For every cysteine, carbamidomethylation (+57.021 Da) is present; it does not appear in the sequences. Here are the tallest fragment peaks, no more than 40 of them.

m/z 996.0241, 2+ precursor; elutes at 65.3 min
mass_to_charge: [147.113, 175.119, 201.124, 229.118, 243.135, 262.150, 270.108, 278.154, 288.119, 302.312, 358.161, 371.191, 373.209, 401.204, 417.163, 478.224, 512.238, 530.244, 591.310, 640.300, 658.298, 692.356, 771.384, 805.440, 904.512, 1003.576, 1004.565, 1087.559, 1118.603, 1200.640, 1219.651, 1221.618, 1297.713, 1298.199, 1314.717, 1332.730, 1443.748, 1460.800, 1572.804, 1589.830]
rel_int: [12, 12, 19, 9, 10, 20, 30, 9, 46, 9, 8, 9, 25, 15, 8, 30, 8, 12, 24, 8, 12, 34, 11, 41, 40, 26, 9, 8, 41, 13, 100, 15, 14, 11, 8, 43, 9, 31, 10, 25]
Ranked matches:
#1 ATDIEQLTDVVLTLSESR selected as M+1, probability 0.90
Monoisotopic mass: 1989.0266 Da; Bonds covered: 14 of 17; Observed mass: 1990.034 Da (M+1 peak); Residues whose order the peaks leave open: A1-D3, S15-E16
Identified fragments: 175.12 (y1); 262.15 (y2); 478.22 (y4); 591.31 (y5); 692.36 (y6); 805.44 (y7); 904.51 (y8); 1003.58 (y9); 1118.60 (y10); 1219.65 (y11); 1332.73 (y12); 1460.80 (y13); 1589.83 (y14); 288.12 (b3); 401.20 (b4); 530.24 (b5); 658.30 (b6); 771.38 (b7); 1314.72 (y12-H2O); 1572.80 (y14-NH3); 270.11 (b3-H2O); 512.24 (b5-H2O); 373.21 (a4); 201.12 (internal LS); 229.12 (internal DI); 243.14 (internal IE); 358.16 (internal DIE); 371.19 (internal IEQ)

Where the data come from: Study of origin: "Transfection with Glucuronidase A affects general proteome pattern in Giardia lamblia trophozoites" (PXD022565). In terms of species, the sample is from Giardia duodenalis assemblage B. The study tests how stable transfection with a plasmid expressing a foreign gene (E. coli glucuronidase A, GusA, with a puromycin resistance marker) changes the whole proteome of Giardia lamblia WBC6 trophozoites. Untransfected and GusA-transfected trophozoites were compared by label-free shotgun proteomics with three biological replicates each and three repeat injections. Proteins were cut into peptides with trypsin. Tandem mass spectra were obtained on Q Exactive HF by means of HCD fragmentation.